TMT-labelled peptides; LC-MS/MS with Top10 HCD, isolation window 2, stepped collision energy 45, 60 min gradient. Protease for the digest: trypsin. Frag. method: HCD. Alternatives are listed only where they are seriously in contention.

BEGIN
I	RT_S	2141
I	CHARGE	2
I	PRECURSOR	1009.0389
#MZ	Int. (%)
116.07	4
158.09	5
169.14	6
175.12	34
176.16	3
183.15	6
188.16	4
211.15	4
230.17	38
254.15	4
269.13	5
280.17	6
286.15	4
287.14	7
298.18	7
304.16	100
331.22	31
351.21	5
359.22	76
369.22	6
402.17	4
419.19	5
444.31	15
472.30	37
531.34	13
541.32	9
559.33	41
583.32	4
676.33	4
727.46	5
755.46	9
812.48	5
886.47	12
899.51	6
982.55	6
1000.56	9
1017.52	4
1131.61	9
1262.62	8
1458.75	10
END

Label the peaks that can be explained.
- y(1)-NH3, 158.09
- y(1), 175.12
- PL-CO internal, 183.15
- PL internal, 211.15
- intact tag, 230.17
- PVG internal, 254.15
- LSP-H2O internal, 280.17
- y(2)-H2O, 286.15
- y(2)-NH3, 287.14
- LSP internal, 298.18
- y(2), 304.16
- a(1), 331.22
- b(1), 359.22
- PLSA internal, 369.22
- y(3)-NH3, 402.17
- y(3), 419.19
- a(2), 444.31
- b(2), 472.30
- a(3), 531.34
- b(3)-H2O, 541.32
- b(3), 559.33
- PLSAVD internal, 583.32
- y(6), 676.33
- a(5), 727.46
- b(5), 755.46
- b(6), 812.48
- y(8), 886.47
- b(7), 899.51
- b(8)-H2O, 982.55
- b(8), 1000.56
- y(9), 1017.52
- b(9), 1131.61
- y(12), 1262.62
- y(14), 1458.75

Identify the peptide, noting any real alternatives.
(tmt)-ELSPVGSTMPLSAVDER - confident